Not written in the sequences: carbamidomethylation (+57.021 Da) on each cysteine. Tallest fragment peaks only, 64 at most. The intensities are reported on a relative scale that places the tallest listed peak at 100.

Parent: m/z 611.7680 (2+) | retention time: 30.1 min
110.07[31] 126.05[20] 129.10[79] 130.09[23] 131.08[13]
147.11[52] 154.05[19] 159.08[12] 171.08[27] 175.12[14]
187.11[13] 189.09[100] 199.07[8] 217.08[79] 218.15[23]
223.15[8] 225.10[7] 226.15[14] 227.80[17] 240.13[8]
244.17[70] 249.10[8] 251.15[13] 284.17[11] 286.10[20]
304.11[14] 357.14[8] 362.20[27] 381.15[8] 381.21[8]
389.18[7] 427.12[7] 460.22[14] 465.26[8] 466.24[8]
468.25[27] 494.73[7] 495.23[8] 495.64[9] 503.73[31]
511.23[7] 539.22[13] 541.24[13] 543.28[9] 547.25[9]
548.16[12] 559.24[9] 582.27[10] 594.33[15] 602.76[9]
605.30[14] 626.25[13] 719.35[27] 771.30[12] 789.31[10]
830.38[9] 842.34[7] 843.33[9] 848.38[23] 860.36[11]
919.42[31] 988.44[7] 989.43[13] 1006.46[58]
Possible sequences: {"SESAENHSYAK": "99%"}
Intensity explained: 63% | Backbone bonds with an ion: 9 of 10 | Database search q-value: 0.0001 | Taxon: Mus musculus | Observed mass: 1221.521 Da | Residues the ladder does not order: S1-E2
Ions assigned: {"110.07": "imm H", "129.10": "y1-H2O", "130.09": "y1-NH3", "131.08": "int SA-CO", "147.11": "y1", "159.08": "int SA", "189.09": "a2", "199.07": "b2-H2O", "217.08": "b2", "218.15": "y2", "225.10": "int HS", "286.10": "b3-H2O", "304.11": "b3", "357.14": "b4-H2O", "381.15": "int ENH", "381.21": "y3", "460.22": "y8++", "468.25": "y4", "494.73": "y9-H2O++", "495.23": "y9-H2O++ M+1", "503.73": "y9++", "559.24": "y10-H2O++", "602.76": "prec-H2O++", "605.30": "y5", "719.35": "y6", "830.38": "y7-H2O", "848.38": "y7", "919.42": "y8", "988.44": "y9-H2O", "989.43": "y9-NH3", "1006.46": "y9"}

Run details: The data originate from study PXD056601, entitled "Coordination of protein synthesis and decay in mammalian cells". organism=Mus musculus. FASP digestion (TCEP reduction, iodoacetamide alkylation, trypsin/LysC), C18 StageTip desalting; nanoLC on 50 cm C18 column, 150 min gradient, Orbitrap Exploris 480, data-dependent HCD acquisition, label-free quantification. The proteins were cleaved with trypsin. The measurements used Orbitrap Exploris 480 as the mass spectrometer and HCD for fragmentation.